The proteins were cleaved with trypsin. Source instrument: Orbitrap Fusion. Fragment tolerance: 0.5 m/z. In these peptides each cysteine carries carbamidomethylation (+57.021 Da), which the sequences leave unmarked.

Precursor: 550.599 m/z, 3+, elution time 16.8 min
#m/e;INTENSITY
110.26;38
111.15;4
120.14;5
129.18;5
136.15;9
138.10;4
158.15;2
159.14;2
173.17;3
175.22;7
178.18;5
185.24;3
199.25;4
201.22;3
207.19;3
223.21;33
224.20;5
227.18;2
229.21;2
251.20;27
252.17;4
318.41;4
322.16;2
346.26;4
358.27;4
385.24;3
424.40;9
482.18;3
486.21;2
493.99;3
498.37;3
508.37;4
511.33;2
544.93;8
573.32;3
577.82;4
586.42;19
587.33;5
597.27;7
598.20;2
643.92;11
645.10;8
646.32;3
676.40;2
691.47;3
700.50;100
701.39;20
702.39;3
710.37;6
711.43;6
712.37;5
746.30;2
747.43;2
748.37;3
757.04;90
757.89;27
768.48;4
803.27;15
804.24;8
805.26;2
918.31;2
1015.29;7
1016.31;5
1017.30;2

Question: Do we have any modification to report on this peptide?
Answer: Modifications to report: none.

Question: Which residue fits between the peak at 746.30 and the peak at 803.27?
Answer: The difference is 56.97, which corresponds to glycine (G), residue mass 57.02.

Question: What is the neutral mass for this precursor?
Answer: Take the m/z, subtract 1.00728, multiply what remains by 3, and you get 1648.775 Da.

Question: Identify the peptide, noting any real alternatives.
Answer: HLIDRPDGTYCFR
Probability: 99%

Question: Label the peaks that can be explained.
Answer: 322.16 is y(2) | 482.18 is y(3) | 746.30 is y(5) | 803.27 is y(6) | 918.31 is y(7) | 1015.29 is y(8) | 508.37 is y(8)++ | 586.42 is y(9)++ | 643.92 is y(10)++ | 700.50 is y(11)++ | 757.04 is y(12)++ | 251.20 is b(2) | 424.40 is b(7)++ | 223.21 is a(2) | 110.26 is imm(H) | 120.14 is imm(F) | 136.15 is imm(Y) | 804.24 is y(6) M+1 | 1016.31 is y(8) M+1

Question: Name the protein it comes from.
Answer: 60S ribosome subunit biogenesis protein NIP7 homolog (anon-WO0118547.410, Q9VC28, Drosophila melanogaster), residues 26 to 38.

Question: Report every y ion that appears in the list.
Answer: y2, y3, y5, y6, y7, y8, y9, y10, y11 and y12.

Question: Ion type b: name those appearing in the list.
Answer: b2 and b7.